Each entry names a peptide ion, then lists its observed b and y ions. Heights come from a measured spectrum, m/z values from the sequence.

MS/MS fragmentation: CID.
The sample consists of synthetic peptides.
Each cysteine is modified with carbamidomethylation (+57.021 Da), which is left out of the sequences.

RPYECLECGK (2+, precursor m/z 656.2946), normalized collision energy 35
• 1165.476 → 25.3 "b9+"
• 1155.481 → 18.7 "y9+"
• 1108.455 → 26.0 "b8+"
• 1058.428 → 8.4 "y8+"
• 948.424 → 100.0 "b7+"
• 895.365 → 7.6 "y7+"
• 819.382 → 30.5 "b6+"
• 766.322 → 16.2 "y6+"
• 706.298 → 13.5 "b5+"
• 606.292 → 6.7 "y5+"
• 578.244 → 2.9 "y9++"
• 554.731 → 1.7 "b8++"
• 546.267 → 21.1 "b4+"
• 493.208 → 10.7 "y4+"
• 448.186 → 0.1 "y7++"
• 417.224 → 4.1 "b3+"
• 410.195 → 2.0 "b6++"
• 383.665 → 0.8 "y6++"
• 364.165 → 54.3 "y3+"
• 353.652 → 1.7 "b5++"
• 254.161 → 7.1 "b2+"
• 204.134 → 8.4 "y2+"

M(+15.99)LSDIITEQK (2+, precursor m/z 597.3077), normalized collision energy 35
• 1047.503 → 7.7 "b9+"
• 1046.573 → 4.3 "y9+"
• 933.489 → 100.0 "y8+"
• 919.444 → 6.3 "b8+"
• 846.457 → 28.2 "y7+"
• 790.401 → 6.4 "b7+"
• 731.430 → 12.4 "y6+"
• 689.354 → 20.8 "b6+"
• 618.346 → 38.4 "y5+"
• 576.270 → 24.4 "b5+"
• 505.262 → 52.1 "y4+"
• 467.248 → 3.4 "y8++"
• 463.186 → 11.7 "b4+"
• 423.732 → 1.6 "y7++"
• 404.214 → 7.8 "y3+"
• 348.159 → 7.3 "b3+"
• 275.171 → 6.1 "y2+"
• 261.127 → 27.0 "b2+"

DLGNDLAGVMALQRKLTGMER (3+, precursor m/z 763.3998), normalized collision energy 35
• 1889.010 → 0.1 "y17+"
• 1582.837 → 0.1 "b15+"
• 1454.742 → 0.1 "b14+"
• 1433.772 → 0.1 "y12+"
• 1302.731 → 0.1 "y11+"
• 1298.641 → 0.1 "b13+"
• 1231.694 → 0.1 "y10+"
• 1170.582 → 0.4 "b12+"
• 1118.610 → 0.1 "y9+"
• 1087.083 → 0.4 "y20++"
• 1057.540 → 2.3 "b20++"
• 1057.498 → 2.3 "b11+"
• 1030.541 → 100.0 "y19++"
• 1002.030 → 16.4 "y18++"
• 990.551 → 0.1 "y8+"
• 986.461 → 0.8 "b10+"
• 945.008 → 31.3 "y17++"
• 927.499 → 0.6 "b18++"
• 898.988 → 1.0 "b17++"
• 887.495 → 38.7 "y16++"
• 855.421 → 2.3 "b9+"
• 848.464 → 3.1 "b16++"
• 834.450 → 1.3 "y7+"
• 830.953 → 74.8 "y15++"
• 795.434 → 67.0 "y14++"
• 791.922 → 1.0 "b15++"
• 766.924 → 0.7 "y13++"
• 756.352 → 0.1 "b8+"
• 727.875 → 0.3 "b14++"
• 717.389 → 12.5 "y12++"
• 706.355 → 3.6 "y6+"
• 699.331 → 3.9 "b7+"
• 651.869 → 6.9 "y11++"
• 628.294 → 3.6 "b6+"
• 616.351 → 4.1 "y10++"
• 593.271 → 5.0 "y5+"
• 559.809 → 2.4 "y9++"
• 515.210 → 3.3 "b5+"
• 495.779 → 1.1 "y8++"
• 492.223 → 1.1 "y4+"
• 435.202 → 0.3 "y3+"
• 400.183 → 2.3 "b4+"
• 304.162 → 0.1 "y2+"
• 297.139 → 0.2 "y5++"
• 286.140 → 1.0 "b3+"
• 246.615 → 0.1 "y4++"
• 229.118 → 1.6 "b2+"

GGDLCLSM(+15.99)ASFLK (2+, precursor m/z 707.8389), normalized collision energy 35
• 1300.628 → 0.1 "y11+"
• 1268.565 → 27.1 "b12+"
• 1185.601 → 1.7 "y10+"
• 1155.481 → 12.3 "b11+"
• 1072.517 → 83.0 "y9+"
• 1008.412 → 19.4 "b10+"
• 921.380 → 18.2 "b9+"
• 912.486 → 67.7 "y8+"
• 850.343 → 9.6 "b8+"
• 799.402 → 100.0 "y7+"
• 712.370 → 3.2 "y6+"
• 679.328 → 1.6 "y12++"
• 650.817 → 2.4 "y11++"
• 616.276 → 37.8 "b6+"
• 593.304 → 22.1 "y10++"
• 565.334 → 21.9 "y5+"
• 536.762 → 9.1 "y9++"
• 503.192 → 19.0 "b5+"
• 494.297 → 28.8 "y4+"
• 407.265 → 23.8 "y3+"
• 400.205 → 0.2 "y7++"
• 343.161 → 10.9 "b4+"
• 260.197 → 7.0 "y2+"
• 230.077 → 3.9 "b3+"

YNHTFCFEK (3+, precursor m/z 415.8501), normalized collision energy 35
• 970.388 → 1.4 "b7+"
• 831.371 → 6.2 "y6+"
• 823.319 → 3.2 "b6+"
• 730.323 → 7.7 "y5+"
• 663.289 → 10.5 "b5+"
• 583.254 → 89.6 "y4+"
• 550.219 → 12.7 "b8++"
• 541.740 → 100.0 "y8++"
• 516.220 → 11.0 "b4+"
• 485.697 → 11.0 "b7++"
• 484.718 → 41.1 "y7++"
• 423.224 → 59.6 "y3+"
• 416.189 → 0.7 "y6++"
• 365.665 → 12.8 "y5++"
• 332.148 → 28.5 "b5++"
• 292.131 → 25.4 "y4++"
• 278.114 → 5.7 "b2+"
• 276.155 → 9.1 "y2+"
• 258.614 → 17.4 "b4++"
• 212.116 → 5.0 "y3++"
• 208.090 → 1.3 "b3++"
• 147.113 → 21.7 "y1+"

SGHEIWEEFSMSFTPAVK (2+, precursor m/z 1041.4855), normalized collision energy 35
• 1937.910 → 0.4 "y16+"
• 1935.858 → 3.9 "b17+"
• 1836.790 → 2.9 "b16+"
• 1800.851 → 13.9 "y15+"
• 1765.753 → 0.4 "b15+"
• 1671.809 → 31.6 "y14+"
• 1668.700 → 45.8 "b14+"
• 1567.652 → 5.0 "b13+"
• 1558.725 → 100.0 "y13+"
• 1420.584 → 12.5 "b12+"
• 1372.645 → 51.8 "y12+"
• 1333.552 → 18.0 "b11+"
• 1243.603 → 48.8 "y11+"
• 1202.511 → 22.0 "b10+"
• 1115.479 → 64.4 "b9+"
• 1114.560 → 40.3 "y10+"
• 969.459 → 92.7 "y16++"
• 968.433 → 70.4 "b17++"
• 968.411 → 70.4 "b8+"
• 967.492 → 51.5 "y9+"
• 918.898 → 4.4 "b16++"
• 900.929 → 0.3 "y15++"
• 883.380 → 1.9 "b15++"
• 880.460 → 37.7 "y8+"
• 839.368 → 35.0 "b7+"
• 836.408 → 0.9 "y14++"
• 834.854 → 1.4 "b14++"
• 779.866 → 8.8 "y13++"
• 749.419 → 39.4 "y7+"
• 710.326 → 32.5 "b6+"
• 667.280 → 1.1 "b11++"
• 662.387 → 12.3 "y6+"
• 622.305 → 0.6 "y11++"
• 558.243 → 0.4 "b9++"
• 524.246 → 41.8 "b5+"
• 515.319 → 17.1 "y5+"
• 484.250 → 0.3 "y9++"
• 414.271 → 37.0 "y4+"
• 411.162 → 21.9 "b4+"
• 317.218 → 0.8 "y3+"

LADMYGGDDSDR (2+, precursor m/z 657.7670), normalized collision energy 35
• 1201.443 → 2.3 "y11+"
• 1140.415 → 2.2 "b11+"
• 1130.406 → 23.1 "y10+"
• 1025.388 → 0.8 "b10+"
• 1015.379 → 11.5 "y9+"
• 938.356 → 3.1 "b9+"
• 884.338 → 59.7 "y8+"
• 823.329 → 3.0 "b8+"
• 721.275 → 100.0 "y7+"
• 708.302 → 1.9 "b7+"
• 664.253 → 12.6 "y6+"
• 651.281 → 0.1 "b6+"
• 607.232 → 5.6 "y5+"
• 601.225 → 2.9 "y11++"
• 594.259 → 30.0 "b5+"
• 565.706 → 6.7 "y10++"
• 508.193 → 1.4 "y9++"
• 492.205 → 6.9 "y4+"
• 442.673 → 3.1 "y8++"
• 431.196 → 5.8 "b4+"
• 377.178 → 4.4 "y3+"
• 361.141 → 0.1 "y7++"
• 300.155 → 17.7 "b3+"
• 290.146 → 0.9 "y2+"
• 185.128 → 0.3 "b2+"

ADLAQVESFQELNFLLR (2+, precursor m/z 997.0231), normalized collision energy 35
• 1818.927 → 15.8 "b16+"
• 1705.843 → 15.2 "b15+"
• 1693.891 → 0.9 "y14+"
• 1622.854 → 7.4 "y13+"
• 1592.759 → 26.4 "b14+"
• 1494.795 → 42.5 "y12+"
• 1445.691 → 45.4 "b13+"
• 1395.727 → 100.0 "y11+"
• 1331.648 → 40.3 "b12+"
• 1266.684 → 96.9 "y10+"
• 1218.564 → 37.1 "b11+"
• 1179.652 → 47.1 "y9+"
• 1089.521 → 26.8 "b10+"
• 1032.584 → 81.2 "y8+"
• 961.505 → 36.5 "y16++"
• 961.463 → 36.5 "b9+"
• 904.525 → 71.6 "y7+"
• 903.991 → 5.1 "y15++"
• 847.449 → 9.9 "y14++"
• 814.394 → 24.7 "b8+"
• 811.930 → 17.6 "y13++"
• 775.482 → 66.8 "y6+"
• 727.362 → 52.7 "b7+"
• 698.367 → 3.2 "y11++"
• 662.398 → 91.1 "y5+"
• 598.320 → 29.4 "b6+"
• 590.330 → 0.4 "y9++"
• 548.355 → 96.6 "y4+"
• 499.251 → 15.2 "b5+"
• 401.287 → 31.8 "y3+"
• 371.193 → 7.2 "b4+"
• 300.155 → 3.2 "b3+"
• 288.203 → 8.7 "y2+"

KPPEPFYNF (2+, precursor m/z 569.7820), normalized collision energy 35
• 1010.462 → 1.0 "y8+"
• 973.478 → 34.1 "b8+"
• 913.409 → 6.6 "y7+"
• 859.435 → 52.3 "b7+"
• 816.356 → 0.9 "y6+"
• 696.372 → 17.9 "b6+"
• 687.314 → 90.4 "y5+"
• 590.261 → 1.1 "y4+"
• 549.303 → 2.9 "b5+"
• 487.243 → 48.7 "b8++"
• 452.250 → 100.0 "b4+"
• 443.193 → 11.1 "y3+"
• 430.221 → 2.9 "b7++"
• 348.689 → 0.2 "b6++"
• 323.208 → 0.3 "b3+"
• 280.129 → 23.2 "y2+"
• 275.155 → 0.2 "b5++"
• 226.155 → 5.1 "b2+"
• 166.086 → 4.8 "y1+"

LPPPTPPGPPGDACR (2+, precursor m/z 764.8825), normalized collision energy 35
• 1415.674 → 0.1 "y14+"
• 1354.646 → 0.5 "b14+"
• 1318.621 → 21.0 "y13+"
• 1221.568 → 5.6 "y12+"
• 1194.615 → 0.3 "b13+"
• 1124.515 → 3.6 "y11+"
• 1123.578 → 4.4 "b12+"
• 1023.468 → 17.0 "y10+"
• 1008.551 → 0.2 "b11+"
• 951.530 → 0.1 "b10+"
• 926.415 → 2.4 "y9+"
• 854.477 → 0.6 "b9+"
• 829.362 → 3.3 "y8+"
• 772.341 → 1.3 "y7+"
• 757.424 → 0.6 "b8+"
• 708.340 → 47.0 "y14++"
• 700.403 → 6.8 "b7+"
• 675.288 → 0.8 "y6+"
• 659.814 → 100.0 "y13++"
• 611.288 → 1.6 "y12++"
• 603.350 → 0.4 "b6+"
• 578.235 → 0.5 "y5+"
• 562.761 → 1.2 "y11++"
• 521.214 → 0.4 "y4+"
• 512.237 → 6.8 "y10++"
• 506.297 → 3.7 "b5+"
• 463.711 → 0.6 "y9++"
• 415.185 → 0.1 "y8++"
• 406.187 → 6.9 "y3+"
• 405.250 → 0.6 "b4+"
• 335.150 → 0.3 "y2+"
• 308.197 → 1.0 "b3+"

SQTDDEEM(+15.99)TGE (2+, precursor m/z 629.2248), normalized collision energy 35
• 1110.389 → 36.0 "b10+"
• 1053.368 → 37.5 "b9+"
• 1042.352 → 1.2 "y9+"
• 952.320 → 44.2 "b8+"
• 941.304 → 10.4 "y8+"
• 826.277 → 20.1 "y7+"
• 805.285 → 44.0 "b7+"
• 711.250 → 34.2 "y6+"
• 676.242 → 91.7 "b6+"
• 582.208 → 100.0 "y5+"
• 547.199 → 42.6 "b5+"
• 453.165 → 32.8 "y4+"
• 432.173 → 8.9 "b4+"
• 317.146 → 8.0 "b3+"
• 306.130 → 21.6 "y3+"
• 216.098 → 5.4 "b2+"
• 205.082 → 10.3 "y2+"

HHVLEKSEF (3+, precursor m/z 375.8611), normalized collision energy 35
• 851.451 → 1.1 "y7+"
• 752.383 → 10.8 "y6+"
• 744.415 → 2.7 "b6+"
• 639.298 → 100.0 "y5+"
• 616.320 → 14.1 "b5+"
• 510.256 → 24.7 "y4+"
• 494.759 → 1.6 "y8++"
• 487.278 → 12.0 "b4+"
• 480.749 → 77.9 "b8++"
• 426.229 → 7.6 "y7++"
• 416.227 → 8.0 "b7++"
• 382.161 → 1.3 "y3+"
• 374.194 → 1.0 "b3+"
• 372.711 → 0.3 "b6++"
• 320.153 → 0.1 "y5++"
• 308.664 → 22.4 "b5++"
• 295.129 → 1.0 "y2+"
• 275.125 → 58.8 "b2+"
• 244.142 → 30.4 "b4++"
• 187.600 → 8.3 "b3++"
• 166.086 → 64.3 "y1+"
• 138.066 → 0.9 "b2++"